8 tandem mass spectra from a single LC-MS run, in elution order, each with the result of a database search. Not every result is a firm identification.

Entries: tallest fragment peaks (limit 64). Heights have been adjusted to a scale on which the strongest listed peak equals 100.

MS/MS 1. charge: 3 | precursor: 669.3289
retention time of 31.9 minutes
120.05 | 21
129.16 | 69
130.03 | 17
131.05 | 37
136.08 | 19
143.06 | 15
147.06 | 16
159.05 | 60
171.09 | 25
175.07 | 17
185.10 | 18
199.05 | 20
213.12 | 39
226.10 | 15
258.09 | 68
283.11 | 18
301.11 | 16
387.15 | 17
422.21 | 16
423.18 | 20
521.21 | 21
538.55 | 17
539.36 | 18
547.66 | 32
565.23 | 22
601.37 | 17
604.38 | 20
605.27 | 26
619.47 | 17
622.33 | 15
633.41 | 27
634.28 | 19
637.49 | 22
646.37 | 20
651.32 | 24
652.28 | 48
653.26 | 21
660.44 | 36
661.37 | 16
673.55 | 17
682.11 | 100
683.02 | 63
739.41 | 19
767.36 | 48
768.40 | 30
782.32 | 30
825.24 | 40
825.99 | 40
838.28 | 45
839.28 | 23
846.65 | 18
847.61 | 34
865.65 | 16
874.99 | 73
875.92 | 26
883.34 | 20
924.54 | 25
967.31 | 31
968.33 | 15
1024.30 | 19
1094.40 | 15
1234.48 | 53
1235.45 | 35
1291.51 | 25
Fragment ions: 175.07 [y1], 565.23 [y5], 283.11 [y5++], 652.28 [y6], 767.36 [y7], 838.28 [y8], 1024.30 [y9], 1291.51 [y12], 646.37 [y12++], 825.24 [y15++], 874.99 [y16++], 924.54 [y17++], 159.05 [b2], 258.09 [b3], 883.34 [b9], 637.49 [y12-H2O++], 131.05 [a2], 653.26 [y6 isotope], 768.40 [y7 isotope], 839.28 [y8 isotope]
Match: SAVVDDKPAVE(+57.02)ADSTTTSR (confidence 50%); alternatively SAVVD(+57.02)DKPAVEADSTTTSR (confidence 15%)
Same sequence; the site is what is uncertain.

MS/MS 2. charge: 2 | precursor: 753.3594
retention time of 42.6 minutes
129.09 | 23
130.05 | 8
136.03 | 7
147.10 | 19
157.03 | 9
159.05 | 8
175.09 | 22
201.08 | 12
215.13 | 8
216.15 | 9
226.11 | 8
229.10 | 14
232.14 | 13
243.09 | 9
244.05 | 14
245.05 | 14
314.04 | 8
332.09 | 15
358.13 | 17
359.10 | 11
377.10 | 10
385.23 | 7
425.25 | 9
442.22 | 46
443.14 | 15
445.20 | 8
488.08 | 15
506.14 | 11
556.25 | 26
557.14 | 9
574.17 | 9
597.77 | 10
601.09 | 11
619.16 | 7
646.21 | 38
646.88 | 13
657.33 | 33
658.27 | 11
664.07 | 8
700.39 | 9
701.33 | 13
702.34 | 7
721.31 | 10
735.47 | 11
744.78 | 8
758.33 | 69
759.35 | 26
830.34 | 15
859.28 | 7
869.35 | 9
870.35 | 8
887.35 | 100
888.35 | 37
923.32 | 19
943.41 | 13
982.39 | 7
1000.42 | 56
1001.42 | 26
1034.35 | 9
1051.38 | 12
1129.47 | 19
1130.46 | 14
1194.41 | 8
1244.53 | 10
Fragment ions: none made
Match: unassigned

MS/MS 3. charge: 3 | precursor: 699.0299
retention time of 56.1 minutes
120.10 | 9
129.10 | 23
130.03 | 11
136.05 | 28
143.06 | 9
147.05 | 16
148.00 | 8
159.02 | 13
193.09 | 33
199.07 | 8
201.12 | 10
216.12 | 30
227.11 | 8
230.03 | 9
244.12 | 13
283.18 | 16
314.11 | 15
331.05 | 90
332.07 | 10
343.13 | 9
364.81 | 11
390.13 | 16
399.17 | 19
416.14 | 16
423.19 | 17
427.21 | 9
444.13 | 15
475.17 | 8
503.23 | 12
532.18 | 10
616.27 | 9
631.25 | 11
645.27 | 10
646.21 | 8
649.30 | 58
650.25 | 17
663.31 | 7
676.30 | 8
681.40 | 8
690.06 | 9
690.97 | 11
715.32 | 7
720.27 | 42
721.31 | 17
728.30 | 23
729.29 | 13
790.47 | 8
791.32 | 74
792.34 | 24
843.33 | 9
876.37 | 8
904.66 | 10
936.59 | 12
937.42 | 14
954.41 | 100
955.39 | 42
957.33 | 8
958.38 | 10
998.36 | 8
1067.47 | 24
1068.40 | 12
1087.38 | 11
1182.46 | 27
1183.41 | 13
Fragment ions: 147.05 [y1], 244.12 [y5++], 631.25 [y7], 728.30 [y8], 364.81 [y8++], 843.33 [y9], 957.33 [y10], 954.41 [y18++], 143.06 [b3++], 676.30 [b6], 876.37 [b8], 129.10 [y1-H2O], 216.12 [y2-H2O or y4++], 136.05 [imm Y], 729.29 [y8 isotope]
Match: GKVDYILSPYNDPGSGPVSK isolated at M+2 (confidence 85%)
Residues the ladder does not order: G1-K2, D4-I6, L7-S8, P9-Y10, G14-S15, G16-S19

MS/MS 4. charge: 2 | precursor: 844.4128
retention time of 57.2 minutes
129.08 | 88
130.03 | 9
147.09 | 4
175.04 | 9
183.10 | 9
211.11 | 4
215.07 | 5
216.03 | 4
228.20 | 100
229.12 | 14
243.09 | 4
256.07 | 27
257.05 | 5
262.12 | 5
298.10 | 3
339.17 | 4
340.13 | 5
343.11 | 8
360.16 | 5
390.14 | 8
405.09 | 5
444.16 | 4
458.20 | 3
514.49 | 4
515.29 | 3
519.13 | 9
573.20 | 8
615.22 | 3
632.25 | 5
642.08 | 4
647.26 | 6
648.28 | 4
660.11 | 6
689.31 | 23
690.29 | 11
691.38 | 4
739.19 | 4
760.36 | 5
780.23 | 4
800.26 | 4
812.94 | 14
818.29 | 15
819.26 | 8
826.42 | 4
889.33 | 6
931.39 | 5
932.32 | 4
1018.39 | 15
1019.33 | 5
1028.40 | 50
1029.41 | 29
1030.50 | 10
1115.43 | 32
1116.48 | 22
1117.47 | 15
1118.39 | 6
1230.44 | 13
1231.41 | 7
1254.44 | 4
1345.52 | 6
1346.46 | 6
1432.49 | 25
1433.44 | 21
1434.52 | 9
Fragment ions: 175.04 [y1], 262.12 [y2], 390.14 [y3], 519.13 [y4], 632.25 [y5], 689.31 [y6], 818.29 [y7], 931.39 [y8], 1028.40 [y9], 1115.43 [y10], 1230.44 [y11], 1345.52 [y12], 1432.49 [y13], 256.07 [b2], 343.11 [b3], 458.20 [b4], 573.20 [b5], 660.11 [b6], 615.22 [y5-NH3], 800.26 [y7-H2O], 642.08 [b6-H2O], 739.19 [b7-H2O], 129.08 [a1], 228.20 [a2], 690.29 [y6 isotope], 819.26 [y7 isotope], 1029.41 [y9 isotope], 1116.48 [y10 isotope], 1231.41 [y11 isotope], 1346.46 [y12 isotope], 1433.44 [y13 isotope]
Match: (+57.02)-VVSDDSPIEGLEQSR (confidence 70%)

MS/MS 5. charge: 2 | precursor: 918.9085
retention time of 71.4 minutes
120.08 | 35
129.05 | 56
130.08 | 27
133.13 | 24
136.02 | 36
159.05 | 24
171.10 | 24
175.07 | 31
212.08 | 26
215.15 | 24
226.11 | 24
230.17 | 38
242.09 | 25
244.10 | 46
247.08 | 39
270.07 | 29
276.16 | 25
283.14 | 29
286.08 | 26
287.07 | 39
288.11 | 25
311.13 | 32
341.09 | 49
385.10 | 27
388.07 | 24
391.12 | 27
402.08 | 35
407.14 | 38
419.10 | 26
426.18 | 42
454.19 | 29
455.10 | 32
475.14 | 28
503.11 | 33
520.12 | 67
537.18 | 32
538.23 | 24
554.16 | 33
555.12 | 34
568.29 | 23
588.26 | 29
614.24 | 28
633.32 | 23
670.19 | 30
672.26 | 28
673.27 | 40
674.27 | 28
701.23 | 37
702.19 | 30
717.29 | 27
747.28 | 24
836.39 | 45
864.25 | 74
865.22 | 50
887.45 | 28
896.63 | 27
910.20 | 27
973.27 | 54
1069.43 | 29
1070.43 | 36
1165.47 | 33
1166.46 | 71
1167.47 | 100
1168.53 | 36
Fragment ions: 133.13 [y1], 247.08 [y2], 419.10 [y4], 520.12 [y5], 633.32 [y6], 747.28 [y7], 973.27 [y9], 244.10 [b2], 391.12 [b3], 554.16 [b4], 701.23 [b5], 864.25 [b6], 286.08 [y3-H2O], 226.11 [b2-H2O], 537.18 [b4-NH3], 120.08 [imm F], 136.02 [imm Y], 865.22 [b6 isotope]
Match: KDFYFYPENITN(+0.98)GNN (confidence 95%)
Residues the ladder does not order: K1-D2, P7-E8, N12-G13

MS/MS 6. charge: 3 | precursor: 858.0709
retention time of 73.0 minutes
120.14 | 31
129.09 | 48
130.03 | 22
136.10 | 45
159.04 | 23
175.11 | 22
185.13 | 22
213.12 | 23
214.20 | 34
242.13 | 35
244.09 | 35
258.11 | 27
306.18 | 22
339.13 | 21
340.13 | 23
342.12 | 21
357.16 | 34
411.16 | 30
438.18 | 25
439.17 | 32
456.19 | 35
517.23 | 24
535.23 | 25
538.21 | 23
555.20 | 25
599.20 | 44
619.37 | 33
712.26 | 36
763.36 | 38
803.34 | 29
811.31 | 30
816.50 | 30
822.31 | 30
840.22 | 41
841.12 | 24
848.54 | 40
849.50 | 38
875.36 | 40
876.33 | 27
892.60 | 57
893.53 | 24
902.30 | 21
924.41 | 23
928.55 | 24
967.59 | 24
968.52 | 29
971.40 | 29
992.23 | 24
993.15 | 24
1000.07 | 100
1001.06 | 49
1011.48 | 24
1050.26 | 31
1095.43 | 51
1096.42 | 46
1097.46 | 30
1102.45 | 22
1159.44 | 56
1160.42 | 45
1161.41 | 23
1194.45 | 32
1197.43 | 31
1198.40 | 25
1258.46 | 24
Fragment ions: 619.37 [y6], 803.34 [y8], 971.40 [y18++], 1000.07 [y19++], 129.09 [y1-H2O], 258.11 [y2-NH3], 213.12 [b2-H2O], 342.12 [b3-H2O], 456.19 [b4-H2O], 555.20 [b5-H2O], 811.31 [b15++ or y15-H2O++], 120.14 [imm F]
Match: ETENVGSSQEVENAFM(+15.99)ALTEGGKK isolated at M+1 (confidence 90%)
Taxon: Exaiptasia diaphana; Residues the ladder does not order: E1-V5, S7-M16, A17-L18, T19-K24

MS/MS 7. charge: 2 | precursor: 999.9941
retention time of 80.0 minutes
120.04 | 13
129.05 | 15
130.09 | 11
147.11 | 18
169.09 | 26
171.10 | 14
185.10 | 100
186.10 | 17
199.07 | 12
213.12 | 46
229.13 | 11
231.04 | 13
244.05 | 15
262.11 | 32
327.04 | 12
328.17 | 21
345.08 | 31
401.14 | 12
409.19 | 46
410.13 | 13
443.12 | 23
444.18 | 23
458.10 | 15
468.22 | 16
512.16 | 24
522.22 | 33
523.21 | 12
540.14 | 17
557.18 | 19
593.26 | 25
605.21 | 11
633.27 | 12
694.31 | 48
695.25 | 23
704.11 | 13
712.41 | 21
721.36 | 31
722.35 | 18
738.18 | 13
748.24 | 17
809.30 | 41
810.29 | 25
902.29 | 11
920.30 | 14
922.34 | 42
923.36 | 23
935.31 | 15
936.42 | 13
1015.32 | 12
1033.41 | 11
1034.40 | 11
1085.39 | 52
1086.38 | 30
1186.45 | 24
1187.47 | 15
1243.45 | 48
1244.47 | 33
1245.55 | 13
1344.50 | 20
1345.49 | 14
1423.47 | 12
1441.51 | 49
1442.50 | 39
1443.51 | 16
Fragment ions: 147.11 [y1], 262.11 [y2], 409.19 [y3], 522.22 [y4], 593.26 [y5], 694.31 [y6], 809.30 [y7], 922.34 [y8], 1085.39 [y9], 1186.45 [y10], 1243.45 [y11], 1344.50 [y12], 1441.51 [y13], 721.36 [y13++], 213.12 [b2], 328.17 [b3], 443.12 [b4], 557.18 [b5], 129.05 [y1-H2O], 244.05 [y2-H2O], 540.14 [b5-NH3], 738.18 [b7-NH3], 185.10 [a2], 120.04 [imm F], 410.13 [y3 isotope], 523.21 [y4 isotope], 695.25 [y6 isotope], 810.29 [y7 isotope], 923.36 [y8 isotope], 1086.38 [y9 isotope], 1187.47 [y10 isotope], 1244.47 [y11 isotope], 1345.49 [y12 isotope], 1442.50 [y13 isotope]
Match: VIDDNPTGTYLDTALFDK isolated at M+1 (confidence 99%)
Taxon: Exaiptasia diaphana; Residues the ladder does not order: V1-I2

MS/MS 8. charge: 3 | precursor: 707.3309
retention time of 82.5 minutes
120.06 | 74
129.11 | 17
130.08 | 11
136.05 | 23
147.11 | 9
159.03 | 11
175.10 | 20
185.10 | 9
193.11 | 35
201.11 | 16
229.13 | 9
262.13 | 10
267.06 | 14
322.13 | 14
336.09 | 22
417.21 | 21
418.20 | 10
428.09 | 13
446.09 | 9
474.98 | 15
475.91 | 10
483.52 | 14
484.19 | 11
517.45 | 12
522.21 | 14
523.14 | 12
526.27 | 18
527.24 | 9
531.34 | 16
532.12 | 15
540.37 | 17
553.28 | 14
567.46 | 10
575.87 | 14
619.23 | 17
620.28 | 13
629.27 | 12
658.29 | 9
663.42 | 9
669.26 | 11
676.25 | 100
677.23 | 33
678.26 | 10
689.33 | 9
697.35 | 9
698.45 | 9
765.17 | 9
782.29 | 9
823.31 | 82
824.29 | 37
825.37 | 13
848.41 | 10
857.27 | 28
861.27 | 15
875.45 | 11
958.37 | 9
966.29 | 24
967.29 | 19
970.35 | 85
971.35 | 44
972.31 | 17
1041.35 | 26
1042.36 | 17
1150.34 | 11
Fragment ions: 175.10 [y1], 417.21 [y3], 619.23 [y5], 676.25 [y6], 823.31 [y7], 970.35 [y8], 1041.35 [y9], 336.09 [b2], 522.21 [b3], 765.17 [b5], 966.29 [b7], 540.37 [b8++], 575.87 [b9++], 658.29 [y6-H2O], 531.34 [b8-H2O++], 193.11 [a1], 120.06 [imm F], 136.05 [imm Y], 159.03 [imm W], 677.23 [y6 isotope], 824.29 [y7 isotope], 967.29 [b7 isotope], 971.35 [y8 isotope], 1042.36 [y9 isotope]
Match: (+57.02)-YDWKDSNLAFFGSDLER (confidence 35%); alternatively YD(+57.02)WKDSNLAFFGSDLER (confidence 35%)
Same sequence; the site is what is uncertain.

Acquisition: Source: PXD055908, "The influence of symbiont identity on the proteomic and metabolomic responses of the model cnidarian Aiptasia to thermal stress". The sample was taken from Exaiptasia diaphana. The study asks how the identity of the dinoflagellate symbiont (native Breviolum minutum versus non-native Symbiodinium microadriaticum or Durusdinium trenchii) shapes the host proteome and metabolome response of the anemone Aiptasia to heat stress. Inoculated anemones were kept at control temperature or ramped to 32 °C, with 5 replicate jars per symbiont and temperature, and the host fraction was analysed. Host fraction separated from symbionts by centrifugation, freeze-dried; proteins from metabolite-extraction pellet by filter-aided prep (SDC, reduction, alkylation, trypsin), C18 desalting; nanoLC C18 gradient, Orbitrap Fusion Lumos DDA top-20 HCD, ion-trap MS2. Conditions of this sample: material: host tissue fraction (symbionts removed). The peptides result from digestion with trypsin. Instrument: Orbitrap Fusion Lumos (fragmentation by HCD). Fragments were measured at unit resolution, so match them within 0.5 m/z.